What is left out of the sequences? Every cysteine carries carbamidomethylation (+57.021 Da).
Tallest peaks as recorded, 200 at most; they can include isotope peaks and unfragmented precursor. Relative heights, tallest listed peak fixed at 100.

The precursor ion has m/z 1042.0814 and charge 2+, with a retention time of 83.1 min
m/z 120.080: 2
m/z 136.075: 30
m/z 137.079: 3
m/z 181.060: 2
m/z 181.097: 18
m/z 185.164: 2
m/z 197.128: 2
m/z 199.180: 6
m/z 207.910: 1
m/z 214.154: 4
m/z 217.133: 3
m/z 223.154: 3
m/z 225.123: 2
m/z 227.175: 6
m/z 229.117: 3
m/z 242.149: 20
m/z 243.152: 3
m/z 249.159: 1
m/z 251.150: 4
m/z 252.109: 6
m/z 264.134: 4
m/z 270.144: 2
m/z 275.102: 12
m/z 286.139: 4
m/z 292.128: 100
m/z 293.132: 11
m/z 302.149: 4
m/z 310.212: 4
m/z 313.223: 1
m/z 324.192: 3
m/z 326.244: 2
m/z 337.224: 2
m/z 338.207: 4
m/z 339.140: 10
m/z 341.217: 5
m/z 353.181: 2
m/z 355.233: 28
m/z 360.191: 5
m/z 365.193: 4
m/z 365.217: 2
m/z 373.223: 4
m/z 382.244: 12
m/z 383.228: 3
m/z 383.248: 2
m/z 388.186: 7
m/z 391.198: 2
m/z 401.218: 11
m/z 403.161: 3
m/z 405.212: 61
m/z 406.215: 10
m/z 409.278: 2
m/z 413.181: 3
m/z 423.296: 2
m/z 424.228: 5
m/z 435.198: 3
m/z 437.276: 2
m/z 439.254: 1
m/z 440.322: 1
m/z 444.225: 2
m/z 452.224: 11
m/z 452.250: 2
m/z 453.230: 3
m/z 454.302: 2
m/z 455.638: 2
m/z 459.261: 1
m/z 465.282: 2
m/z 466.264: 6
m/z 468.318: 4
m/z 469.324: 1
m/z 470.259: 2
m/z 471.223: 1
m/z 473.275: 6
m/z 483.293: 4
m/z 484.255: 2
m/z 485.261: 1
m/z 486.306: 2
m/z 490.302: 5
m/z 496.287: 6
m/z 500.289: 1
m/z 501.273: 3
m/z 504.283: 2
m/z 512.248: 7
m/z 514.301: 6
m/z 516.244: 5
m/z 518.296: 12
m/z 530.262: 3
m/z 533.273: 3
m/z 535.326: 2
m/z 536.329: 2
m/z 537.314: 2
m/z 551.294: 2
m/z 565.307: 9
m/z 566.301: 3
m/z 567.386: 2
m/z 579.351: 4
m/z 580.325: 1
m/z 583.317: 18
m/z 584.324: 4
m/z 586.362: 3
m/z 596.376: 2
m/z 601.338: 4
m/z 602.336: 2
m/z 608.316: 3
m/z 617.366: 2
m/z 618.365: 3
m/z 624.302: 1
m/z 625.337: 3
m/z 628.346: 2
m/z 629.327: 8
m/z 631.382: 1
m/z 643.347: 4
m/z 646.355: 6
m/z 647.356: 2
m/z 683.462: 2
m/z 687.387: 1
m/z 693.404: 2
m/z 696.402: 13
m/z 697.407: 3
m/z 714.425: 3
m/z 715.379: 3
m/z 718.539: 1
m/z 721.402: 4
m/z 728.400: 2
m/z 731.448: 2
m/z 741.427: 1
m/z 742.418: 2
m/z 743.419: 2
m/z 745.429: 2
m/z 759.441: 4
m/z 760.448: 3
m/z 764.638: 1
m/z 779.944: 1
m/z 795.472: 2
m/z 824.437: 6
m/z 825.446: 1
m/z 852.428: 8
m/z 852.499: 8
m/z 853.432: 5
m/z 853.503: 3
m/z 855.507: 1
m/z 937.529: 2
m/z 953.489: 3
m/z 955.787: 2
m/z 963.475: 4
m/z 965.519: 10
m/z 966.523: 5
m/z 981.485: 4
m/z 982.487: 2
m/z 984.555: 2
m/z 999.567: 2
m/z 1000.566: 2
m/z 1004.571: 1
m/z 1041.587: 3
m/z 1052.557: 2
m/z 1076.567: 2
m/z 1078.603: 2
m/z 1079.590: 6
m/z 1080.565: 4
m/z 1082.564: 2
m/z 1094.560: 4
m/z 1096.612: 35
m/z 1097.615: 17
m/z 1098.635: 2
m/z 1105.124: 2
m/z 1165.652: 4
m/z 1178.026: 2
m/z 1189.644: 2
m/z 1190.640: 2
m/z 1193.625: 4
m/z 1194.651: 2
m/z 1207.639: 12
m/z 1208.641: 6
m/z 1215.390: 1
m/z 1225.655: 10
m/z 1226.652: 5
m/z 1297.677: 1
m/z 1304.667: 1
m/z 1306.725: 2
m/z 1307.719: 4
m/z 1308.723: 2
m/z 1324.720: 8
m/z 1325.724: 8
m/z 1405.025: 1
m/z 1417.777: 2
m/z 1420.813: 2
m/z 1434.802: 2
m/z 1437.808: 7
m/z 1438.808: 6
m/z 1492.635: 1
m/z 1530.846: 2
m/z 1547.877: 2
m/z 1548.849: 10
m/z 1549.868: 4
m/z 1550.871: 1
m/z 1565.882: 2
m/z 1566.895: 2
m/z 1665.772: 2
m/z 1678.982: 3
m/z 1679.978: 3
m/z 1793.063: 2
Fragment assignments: 382.24 is y3; 496.29 is y4; 583.32 is y5; 696.40 is y6; 795.47 is y7; 852.50 is y8; 999.57 is y9; 500.29 is y9^2; 1096.61 is y10; 1225.66 is y11; 1324.72 is y12; 1437.81 is y13; 292.13 is b2; 405.21 is b3; 518.30 is b4; 646.36 is b5; 759.44 is b6; 227.18 is y2-H2O; 565.31 is y5-H2O; 1078.60 is y10-H2O; 1079.59 is y10-NH3; 1207.64 is y11-H2O; 1548.85 is y14-NH3; 275.10 is b2-NH3; 388.19 is b3-NH3; 501.27 is b4-NH3; 628.35 is b5-H2O; 629.33 is b5-NH3; 741.43 is b6-H2O; 742.42 is b6-NH3; 264.13 is a2; 490.30 is a4; 731.45 is a6; 214.15 is int QL-CO; 223.15 is int HL-CO; 229.12 is int VE; 242.15 is int QL; 251.15 is int HL; 252.11 is int NH; 302.15 is int PFG; 339.14 is int SNH; 341.22 is int QLV; 355.23 is int QLL; 365.19 is int NHL; 401.22 is int PFGV; 439.25 is int LVEP; 452.22 is int ISNH; 454.30 is int LQLV; 468.32 is int LLQL; 470.26 is int QLVE; 483.29 is int QLLQ; 514.30 is int PFGVI; 601.34 is int PFGVIS; 120.08 is imm(F); 136.08 is imm(Y); 137.08 is imm(Y)+i; 243.15 is int QL+i; 293.13 is b2+i; 383.25 is y3+i; 406.22 is b3+i; 453.23 is int ISNH+i; 469.32 is int LLQL+i; 584.32 is y5+i; 602.34 is int PFGVIS+i; 647.36 is b5+i; 697.41 is y6+i; 743.42 is b6-NH3+i; 760.45 is b6+i; 853.50 is y8+i; 1000.57 is y9+i; 1097.62 is y10+i; 1208.64 is y11-H2O+i; 1226.65 is y11+i; 1325.72 is y12+i; 1438.81 is y13+i
Rank 1: YQLLQLVEPFGVISNHLI, probability 99%
Modifications: none; Elemental formula: C99H155N23O26; Calculated mass: 2082.1514 Da; Share of listed intensity explained: 66%; Bonds covered: 14 of 17; Protein match: Matrin-3 (MATR3, P43243); Species: Homo sapiens

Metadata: The origin of the sample is Homo sapiens. Sample details: clinical group: histologically normal; time: adult; material: monocytes; extract: basic reversed-phase peptide fractionation; method: basic reversed-phase fractionation, LTQ Orbitrap Elite; fraction: 06. The fragments were produced by HCD.